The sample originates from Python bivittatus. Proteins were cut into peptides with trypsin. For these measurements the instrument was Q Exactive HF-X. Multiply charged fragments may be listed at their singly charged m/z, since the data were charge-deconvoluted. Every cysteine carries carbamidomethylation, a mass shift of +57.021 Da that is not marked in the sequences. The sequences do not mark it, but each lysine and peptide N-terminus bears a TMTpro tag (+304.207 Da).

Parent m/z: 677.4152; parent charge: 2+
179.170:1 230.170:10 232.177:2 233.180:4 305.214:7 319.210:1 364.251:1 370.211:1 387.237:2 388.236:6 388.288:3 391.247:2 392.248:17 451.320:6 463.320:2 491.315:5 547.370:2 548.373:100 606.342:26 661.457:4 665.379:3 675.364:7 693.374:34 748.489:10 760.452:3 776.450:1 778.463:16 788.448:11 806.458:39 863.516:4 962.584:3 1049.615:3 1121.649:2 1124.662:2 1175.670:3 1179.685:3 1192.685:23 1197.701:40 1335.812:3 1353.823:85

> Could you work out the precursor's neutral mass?
The m/z less the proton mass (1.00728), all multiplied by 2, is 1352.816 Da.

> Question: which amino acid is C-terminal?
K = lysine.

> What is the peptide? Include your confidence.
SVDSIPK [firm, 99%]

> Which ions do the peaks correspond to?
whole tag = 305.214; a(1)+ = 364.251; b(1)+ = 392.248; y(1)+ = 451.320; a(2)+ = 463.320; b(2)+ = 491.315; y(2)+ = 548.373; b(3)+ = 606.342; y(3)+ = 661.457; a(4)+ = 665.379; b(4)-H2O+ = 675.364; b(4)+ = 693.374; y(4)+ = 748.489; a(5)+ = 778.463; b(5)-H2O+ = 788.448; b(5)+ = 806.458; y(5)+ = 863.516; y(6)+ = 962.584; parent+ = 1353.823

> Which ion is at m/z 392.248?
The annotation at m/z 392.248 is b(1)+, which stands for the first residue (S), charge 1+.

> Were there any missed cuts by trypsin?
None.